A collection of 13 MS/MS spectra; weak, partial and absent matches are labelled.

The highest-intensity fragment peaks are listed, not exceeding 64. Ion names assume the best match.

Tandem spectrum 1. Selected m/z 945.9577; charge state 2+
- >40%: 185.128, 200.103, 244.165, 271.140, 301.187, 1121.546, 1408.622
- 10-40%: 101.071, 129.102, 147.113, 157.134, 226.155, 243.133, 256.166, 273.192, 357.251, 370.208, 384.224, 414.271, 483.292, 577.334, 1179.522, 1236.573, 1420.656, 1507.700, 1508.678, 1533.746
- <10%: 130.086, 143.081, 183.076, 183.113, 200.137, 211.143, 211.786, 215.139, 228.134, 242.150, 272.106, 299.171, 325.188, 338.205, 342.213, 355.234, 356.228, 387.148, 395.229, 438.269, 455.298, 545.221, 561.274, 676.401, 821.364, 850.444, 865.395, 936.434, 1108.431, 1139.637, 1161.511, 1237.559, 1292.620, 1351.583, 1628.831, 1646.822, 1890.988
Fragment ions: [(147.113, "y1"), (244.165, "y2"), (301.187, "y3"), (414.271, "y4"), (577.334, "y5"), (676.401, "y6"), (850.444, "y7"), (1121.546, "y9"), (561.274, "y9^2"), (1236.573, "y10"), (1408.622, "y12"), (1507.700, "y13"), (185.128, "b2"), (256.166, "b3"), (384.224, "b4"), (483.292, "b5"), (129.102, "y1-H2O"), (130.086, "y1-NH3"), (226.155, "y2-H2O"), (157.134, "a2"), (356.228, "a4"), (455.298, "a5"), (143.081, "AA internal"), (200.103, "AQ internal"), (200.137, "QV-CO internal"), (228.134, "QV internal"), (271.140, "AAQ internal"), (272.106, "PC[+71.0371] internal"), (299.171, "AQV internal"), (370.208, "AAQV internal"), (387.148, "VGDD internal"), (545.221, "PC[+71.0371]C[+71.0371]V internal"), (821.364, "PC[+71.0371]C[+71.0371]VYI internal"), (101.071, "Imm-Q")]
Likeliest peptide: IAAQVGDDPC[+71.0371]C[+71.0371]VYIGPK [0.90]
Species: Bacillus subtilis
Neutral mass: 1889.901 Da

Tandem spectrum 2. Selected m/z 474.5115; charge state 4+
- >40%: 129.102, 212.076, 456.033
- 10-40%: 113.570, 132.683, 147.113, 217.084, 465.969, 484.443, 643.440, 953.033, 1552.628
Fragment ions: [(147.113, "y1"), (129.102, "b2^2")]
Likeliest peptide: KKNLMKPTSFINQMSK [0.60]
Neutral mass: 1894.017 Da

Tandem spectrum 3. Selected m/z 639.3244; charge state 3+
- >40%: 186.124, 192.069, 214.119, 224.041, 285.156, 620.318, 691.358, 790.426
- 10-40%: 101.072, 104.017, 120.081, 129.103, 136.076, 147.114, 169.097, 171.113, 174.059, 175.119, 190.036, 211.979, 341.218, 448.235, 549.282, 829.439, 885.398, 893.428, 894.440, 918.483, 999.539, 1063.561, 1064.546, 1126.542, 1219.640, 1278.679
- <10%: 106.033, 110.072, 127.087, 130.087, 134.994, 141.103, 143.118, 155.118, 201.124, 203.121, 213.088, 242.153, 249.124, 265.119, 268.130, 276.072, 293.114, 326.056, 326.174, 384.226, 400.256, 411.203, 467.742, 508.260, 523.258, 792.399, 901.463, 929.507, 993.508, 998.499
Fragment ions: [(175.119, "y1"), (448.235, "y3"), (549.282, "y4"), (620.318, "y5"), (691.358, "y6"), (790.426, "y7"), (918.483, "y8"), (894.440, "y15^2"), (885.398, "b7"), (1126.542, "b9"), (901.463, "y8-NH3"), (242.153, "VAA internal"), (326.174, "PDL internal"), (341.218, "LQV internal"), (101.072, "Imm-Q"), (110.072, "Imm-H")]
Likeliest peptide: KIM[+15.9949]HM[+15.9949]PDLQVAATC[+71.0371]VR [0.90]
Species: Bacillus subtilis
Neutral mass: 1914.951 Da

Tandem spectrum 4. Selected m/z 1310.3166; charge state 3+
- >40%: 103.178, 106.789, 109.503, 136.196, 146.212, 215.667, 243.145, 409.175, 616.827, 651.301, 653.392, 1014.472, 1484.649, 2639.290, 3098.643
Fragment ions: [(409.175, "y3"), (651.301, "y5"), (243.145, "b2"), (653.392, "b6")]
Likeliest peptide: NKSPLLVGLGDTFNVVASDAMAMLQVTNEYVELM(ox)DK [0.60]
Neutral mass: 3927.928 Da

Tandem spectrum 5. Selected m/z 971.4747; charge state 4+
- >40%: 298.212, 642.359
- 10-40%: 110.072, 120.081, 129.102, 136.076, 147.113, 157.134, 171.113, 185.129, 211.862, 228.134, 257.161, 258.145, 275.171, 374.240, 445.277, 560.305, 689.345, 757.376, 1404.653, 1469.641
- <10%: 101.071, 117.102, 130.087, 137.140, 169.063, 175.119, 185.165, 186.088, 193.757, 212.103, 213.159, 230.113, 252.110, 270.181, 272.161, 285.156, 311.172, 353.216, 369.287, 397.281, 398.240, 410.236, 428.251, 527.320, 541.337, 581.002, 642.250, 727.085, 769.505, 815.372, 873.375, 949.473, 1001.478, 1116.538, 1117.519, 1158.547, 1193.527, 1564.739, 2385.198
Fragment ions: [(175.119, "y1"), (642.359, "y5"), (757.376, "y6"), (1116.538, "y9"), (1564.739, "y13"), (1158.547, "y20^2"), (171.113, "b2"), (270.181, "b3"), (398.240, "b4"), (949.473, "b18^2"), (272.161, "TVA internal"), (285.156, "GVQ internal"), (428.251, "VQTV internal"), (101.071, "Imm-Q"), (110.072, "Imm-H"), (136.076, "Imm-Y")]
Likeliest peptide: LGVQTVAVDSYEHAPAMQVAHNSYVVDMLDPEQIR [0.90]
Modified residues: none
Formula: C169H264N46O55S2
Bonds covered: 10 of 34
Species: Bacillus subtilis
Neutral mass: 3881.870 Da
Residues the ladder does not order: L1-G2, T5-P15, A16-Q18, V19-N22, S23-V26, D27-L29, P31-I34

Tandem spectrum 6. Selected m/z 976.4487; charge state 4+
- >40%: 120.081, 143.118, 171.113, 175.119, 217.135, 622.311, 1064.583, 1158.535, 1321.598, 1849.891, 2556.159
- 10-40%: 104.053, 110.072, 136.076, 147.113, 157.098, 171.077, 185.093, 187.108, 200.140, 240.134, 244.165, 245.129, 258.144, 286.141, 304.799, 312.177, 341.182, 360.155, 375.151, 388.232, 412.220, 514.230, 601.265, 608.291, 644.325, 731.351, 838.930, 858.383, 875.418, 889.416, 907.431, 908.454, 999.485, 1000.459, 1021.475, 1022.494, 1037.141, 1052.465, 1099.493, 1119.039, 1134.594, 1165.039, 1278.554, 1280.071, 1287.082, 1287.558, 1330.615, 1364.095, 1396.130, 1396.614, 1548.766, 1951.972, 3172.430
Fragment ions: [(175.119, "y1"), (312.177, "y2"), (622.311, "y4"), (907.431, "y7"), (1021.475, "y8"), (1158.535, "y9"), (1321.598, "y10"), (1849.891, "y15"), (171.113, "b2"), (258.144, "b3"), (644.325, "b7"), (731.351, "b8"), (999.485, "b11"), (1330.615, "b14"), (889.416, "y7-H2O"), (240.134, "b3-H2O"), (341.182, "b4-H2O"), (412.220, "b5-H2O"), (143.118, "a2"), (157.098, "SP-CO internal"), (185.093, "SP internal"), (187.108, "VS internal"), (217.135, "IM-CO internal"), (245.129, "IM internal"), (286.141, "ADV internal"), (360.155, "PFD internal"), (375.151, "STAD internal"), (104.053, "Imm-M"), (110.072, "Imm-H"), (120.081, "Imm-F"), (136.076, "Imm-Y")]
Likeliest peptide: GLSTADVSPNGIMSPFDESM(ox)TSLNLYHNGIDFYHR isolated at M+1 [0.60]; GLSTADVSPNGIMSPFDESM(ox)TSLNLYHDGIDFYHR [0.25]; GLSTADVSPNGIM(ox)SPFDESMTSLNLYHDGIDFYHR [0.05]
Neutral mass: 3901.766 Da (M+1 peak)

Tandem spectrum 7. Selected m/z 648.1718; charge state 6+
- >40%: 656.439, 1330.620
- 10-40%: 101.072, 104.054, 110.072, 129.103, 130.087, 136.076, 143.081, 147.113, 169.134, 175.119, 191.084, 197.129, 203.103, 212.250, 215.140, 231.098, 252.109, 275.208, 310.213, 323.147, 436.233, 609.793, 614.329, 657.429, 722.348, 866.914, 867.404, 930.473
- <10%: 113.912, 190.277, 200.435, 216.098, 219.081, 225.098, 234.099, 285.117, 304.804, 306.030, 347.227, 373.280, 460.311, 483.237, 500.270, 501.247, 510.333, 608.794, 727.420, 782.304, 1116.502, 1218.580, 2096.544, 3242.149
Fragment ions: [(147.113, "y1"), (347.227, "y3"), (460.311, "y4"), (656.439, "y6"), (614.329, "y17^3"), (252.109, "b3"), (323.147, "b4"), (436.233, "b5"), (1330.620, "b14"), (722.348, "b15^2"), (129.103, "y1-H2O"), (130.087, "y1-NH3"), (234.099, "b3-H2O"), (310.213, "PVI internal"), (510.333, "PVIVT internal"), (110.072, "Imm-H")]
Likeliest peptide: GGHAIITADHGNADILITESGEPHTAHTTNPVPVIVTK [0.90]
Modified residues: none
Formula: C169H271N49O56
Bonds covered: 10 of 37
Species: Bacillus subtilis
Neutral mass: 3882.987 Da
Residues the ladder does not order: G1-H3, I6-D14, L16-G21, E22-V32, P33-V34, V36-T37

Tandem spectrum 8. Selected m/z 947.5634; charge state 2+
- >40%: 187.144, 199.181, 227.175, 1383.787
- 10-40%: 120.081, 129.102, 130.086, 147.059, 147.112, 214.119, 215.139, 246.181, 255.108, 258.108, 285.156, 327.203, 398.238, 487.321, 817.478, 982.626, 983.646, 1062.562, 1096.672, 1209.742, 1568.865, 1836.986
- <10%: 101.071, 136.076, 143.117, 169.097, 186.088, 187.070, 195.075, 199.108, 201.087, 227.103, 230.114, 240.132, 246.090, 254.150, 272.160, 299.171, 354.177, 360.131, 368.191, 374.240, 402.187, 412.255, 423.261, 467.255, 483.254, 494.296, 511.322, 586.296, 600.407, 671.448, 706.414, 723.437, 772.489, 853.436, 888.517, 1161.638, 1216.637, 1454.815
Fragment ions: [(147.112, "y1"), (246.181, "y2"), (374.240, "y3"), (487.321, "y4"), (600.407, "y5"), (671.448, "y6"), (772.489, "y7"), (982.626, "y9"), (1096.672, "y10"), (1209.742, "y11"), (1383.787, "y12"), (1454.815, "y13"), (1568.865, "y14"), (227.175, "b2"), (511.322, "b5"), (129.102, "y1-H2O"), (130.086, "y1-NH3"), (423.261, "b4-NH3"), (494.296, "b5-NH3"), (199.181, "a2"), (186.088, "NA internal"), (187.144, "LT-CO internal"), (214.119, "VN internal"), (215.139, "LT internal"), (246.090, "AC[+71.0371] internal"), (285.156, "VNA internal"), (327.203, "IVN internal"), (360.131, "NAC[+71.0371] internal"), (398.238, "IVNA internal"), (101.071, "Imm-Q")]
Likeliest peptide: LIVNAC[+71.0371]INPLTALLQVK [0.90]
Species: Bacillus subtilis
Neutral mass: 1893.112 Da

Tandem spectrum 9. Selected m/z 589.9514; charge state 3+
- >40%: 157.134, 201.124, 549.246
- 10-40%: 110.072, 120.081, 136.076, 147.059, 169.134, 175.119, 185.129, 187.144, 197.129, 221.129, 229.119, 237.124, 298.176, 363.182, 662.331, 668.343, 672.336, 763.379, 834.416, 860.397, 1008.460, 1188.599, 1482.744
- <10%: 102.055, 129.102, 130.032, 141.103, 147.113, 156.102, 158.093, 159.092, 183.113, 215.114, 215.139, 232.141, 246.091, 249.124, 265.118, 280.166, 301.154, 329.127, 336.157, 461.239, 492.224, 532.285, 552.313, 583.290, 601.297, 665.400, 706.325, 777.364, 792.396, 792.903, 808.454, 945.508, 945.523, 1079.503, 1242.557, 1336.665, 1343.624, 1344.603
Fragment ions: [(175.119, "y1"), (232.141, "y2"), (363.182, "y3"), (492.224, "y4"), (549.246, "y5"), (662.331, "y6"), (763.379, "y7"), (834.416, "y8"), (1008.460, "y9"), (1079.503, "y10"), (1242.557, "y11"), (229.119, "b2"), (158.093, "y1-NH3"), (215.114, "y2-NH3"), (201.124, "a2"), (298.176, "a3"), (169.134, "PV-CO internal"), (187.144, "TL-CO internal"), (197.129, "PV internal"), (215.139, "TL internal"), (237.124, "TY-CO internal"), (246.091, "AC[+71.0371] internal"), (265.118, "TY internal"), (336.157, "TYA internal"), (461.239, "PVTY internal"), (706.325, "PVTYAC[+71.0371] internal"), (102.055, "Imm-E"), (136.076, "Imm-Y")]
Likeliest peptide: DIPVTYAC[+71.0371]ATLGEMGR [0.90]
Species: Bacillus subtilis
Neutral mass: 1766.832 Da

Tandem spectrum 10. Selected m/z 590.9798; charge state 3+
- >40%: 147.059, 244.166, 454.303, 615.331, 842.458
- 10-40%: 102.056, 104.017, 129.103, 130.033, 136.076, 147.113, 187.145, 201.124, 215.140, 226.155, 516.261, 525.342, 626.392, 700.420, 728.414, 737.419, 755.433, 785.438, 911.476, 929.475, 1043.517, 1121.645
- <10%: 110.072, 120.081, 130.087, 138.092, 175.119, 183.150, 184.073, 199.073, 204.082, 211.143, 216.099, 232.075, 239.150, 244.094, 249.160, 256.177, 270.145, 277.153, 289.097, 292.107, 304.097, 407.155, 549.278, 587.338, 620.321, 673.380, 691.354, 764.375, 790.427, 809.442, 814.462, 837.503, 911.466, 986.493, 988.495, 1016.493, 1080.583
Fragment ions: [(147.113, "y1"), (244.166, "y2"), (454.303, "y4"), (525.342, "y5"), (626.392, "y6"), (755.433, "y7"), (929.475, "y8"), (986.493, "y9"), (1043.517, "y10"), (256.177, "b2"), (516.261, "b4"), (615.331, "b5"), (728.414, "b6"), (785.438, "b7"), (842.458, "b8"), (1016.493, "b9"), (764.375, "b14^2"), (129.103, "y1-H2O"), (130.087, "y1-NH3"), (226.155, "y2-H2O"), (737.419, "y7-H2O"), (911.466, "y8-H2O"), (239.150, "b2-NH3"), (120.081, "b2-NH3^2"), (587.338, "a5"), (700.420, "a6"), (814.462, "a8"), (183.150, "PL-CO internal"), (204.082, "GC[+71.0371]-CO internal"), (211.143, "PL internal"), (232.075, "GC[+71.0371] internal"), (270.145, "TAP internal"), (289.097, "GGC[+71.0371] internal"), (304.097, "C[+71.0371]E internal"), (102.056, "Imm-E")]
Likeliest peptide: VRMEVLGGC[+71.0371]ETAPLPK [0.90]
Species: Bacillus subtilis
Neutral mass: 1769.918 Da

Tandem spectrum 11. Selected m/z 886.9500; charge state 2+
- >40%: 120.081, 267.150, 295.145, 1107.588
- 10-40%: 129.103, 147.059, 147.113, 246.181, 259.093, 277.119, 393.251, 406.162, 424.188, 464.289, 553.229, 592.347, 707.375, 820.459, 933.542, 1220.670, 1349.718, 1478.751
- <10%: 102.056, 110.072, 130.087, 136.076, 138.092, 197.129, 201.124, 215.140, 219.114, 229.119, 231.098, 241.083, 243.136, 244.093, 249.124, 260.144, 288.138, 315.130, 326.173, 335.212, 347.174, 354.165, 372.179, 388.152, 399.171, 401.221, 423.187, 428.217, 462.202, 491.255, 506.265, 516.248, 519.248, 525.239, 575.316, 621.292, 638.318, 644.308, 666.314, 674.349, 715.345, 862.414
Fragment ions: [(147.113, "y1"), (246.181, "y2"), (393.251, "y3"), (464.289, "y4"), (592.347, "y5"), (707.375, "y6"), (820.459, "y7"), (933.542, "y8"), (1107.588, "y9"), (1220.670, "y10"), (1349.718, "y11"), (1478.751, "y12"), (295.145, "b2"), (424.188, "b3"), (553.229, "b4"), (666.314, "b5"), (129.103, "y1-H2O"), (130.087, "y1-NH3"), (575.316, "y5-NH3"), (267.150, "a2"), (525.239, "a4"), (638.318, "a5"), (201.124, "LD-CO internal"), (215.140, "EI-CO internal"), (219.114, "AF internal"), (229.119, "LD internal"), (231.098, "EE-CO internal"), (241.083, "EE-H2O internal"), (243.136, "EI internal"), (244.093, "DQ internal"), (249.124, "FE-CO internal"), (259.093, "EE internal"), (260.144, "IC[+71.0371]-CO internal"), (277.119, "FE internal"), (288.138, "IC[+71.0371] internal"), (315.130, "DQA internal"), (347.174, "QAF internal"), (354.165, "EEI-H2O internal"), (372.179, "EEI internal"), (388.152, "FEE-H2O internal"), (401.221, "IC[+71.0371]L internal"), (406.162, "FEE internal"), (428.217, "LDQA internal"), (462.202, "DQAF internal"), (516.248, "C[+71.0371]LLD internal"), (519.248, "FEEI internal"), (102.056, "Imm-E"), (120.081, "Imm-F")]
Likeliest peptide: FFEEIC[+71.0371]LLDQAFVK [0.90]
Species: Bacillus subtilis
Neutral mass: 1771.885 Da

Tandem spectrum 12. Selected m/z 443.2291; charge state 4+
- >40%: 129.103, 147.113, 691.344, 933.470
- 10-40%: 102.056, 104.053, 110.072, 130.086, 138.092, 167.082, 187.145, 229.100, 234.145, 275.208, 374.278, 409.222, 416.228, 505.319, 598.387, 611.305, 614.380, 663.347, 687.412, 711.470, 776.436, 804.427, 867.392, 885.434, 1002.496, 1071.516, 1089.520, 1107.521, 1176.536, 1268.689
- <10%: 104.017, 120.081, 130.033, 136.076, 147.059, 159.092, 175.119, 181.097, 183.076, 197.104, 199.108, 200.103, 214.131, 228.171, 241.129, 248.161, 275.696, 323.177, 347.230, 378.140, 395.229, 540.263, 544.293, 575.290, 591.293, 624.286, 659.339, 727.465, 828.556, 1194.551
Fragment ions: [(147.113, "y1"), (275.208, "y2"), (374.278, "y3"), (505.319, "y4"), (214.131, "b2"), (691.344, "b6"), (804.427, "b7"), (933.470, "b8"), (1107.521, "b9"), (1194.551, "b10"), (129.103, "y1-H2O"), (130.086, "y1-NH3"), (197.104, "b2-NH3"), (1089.520, "b9-H2O"), (1176.536, "b10-H2O"), (624.286, "b11-H2O^2"), (663.347, "a6"), (776.436, "a7"), (102.056, "Imm-E"), (104.053, "Imm-M"), (110.072, "Imm-H"), (159.092, "Imm-W")]
Likeliest peptide: GRPGWHIEC[+71.0371]SAMVKK [0.90]
Species: Bacillus subtilis
Neutral mass: 1768.887 Da

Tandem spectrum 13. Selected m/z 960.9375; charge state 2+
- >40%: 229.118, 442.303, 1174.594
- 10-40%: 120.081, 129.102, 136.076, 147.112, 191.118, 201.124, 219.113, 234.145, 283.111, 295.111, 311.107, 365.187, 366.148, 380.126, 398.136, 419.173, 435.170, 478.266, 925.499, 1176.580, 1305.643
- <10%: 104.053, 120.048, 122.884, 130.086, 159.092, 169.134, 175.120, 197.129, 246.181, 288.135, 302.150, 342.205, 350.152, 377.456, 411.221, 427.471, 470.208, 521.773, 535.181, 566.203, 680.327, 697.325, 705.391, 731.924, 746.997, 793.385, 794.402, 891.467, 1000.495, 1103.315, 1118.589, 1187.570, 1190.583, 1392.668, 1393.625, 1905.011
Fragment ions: [(147.112, "y1"), (234.145, "y2"), (365.187, "y3"), (478.266, "y4"), (705.391, "y6"), (891.467, "y7"), (1174.594, "y10"), (1305.643, "y11"), (1392.668, "y12"), (219.113, "b2"), (366.148, "b3"), (129.102, "y1-H2O"), (130.086, "y1-NH3"), (302.150, "b3-CH4SO"), (191.118, "a2"), (283.111, "M(ox)Y-CO internal"), (295.111, "FM(ox) internal"), (311.107, "M(ox)Y internal"), (380.126, "M(ox)YS-H2O internal"), (398.136, "M(ox)YS internal"), (697.325, "PDAWNL internal"), (104.053, "Imm-M"), (120.081, "Imm-F"), (136.076, "Imm-Y"), (159.092, "Imm-W")]
Likeliest peptide: AFM(ox)YSMPDAWNLLMSK [0.98]
Modified residues: oxidation on M3
Formula: C87H129N19O24S3
Bonds covered: 11 of 15
Species: Bacillus subtilis
Neutral mass: 1919.860 Da
Residues the ladder does not order: A1-F2, P7-A9, N11-L12

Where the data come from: The specimen is from Bacillus subtilis subsp. subtilis str. 168. Protease for the digest: trypsin. MS used: Q Exactive.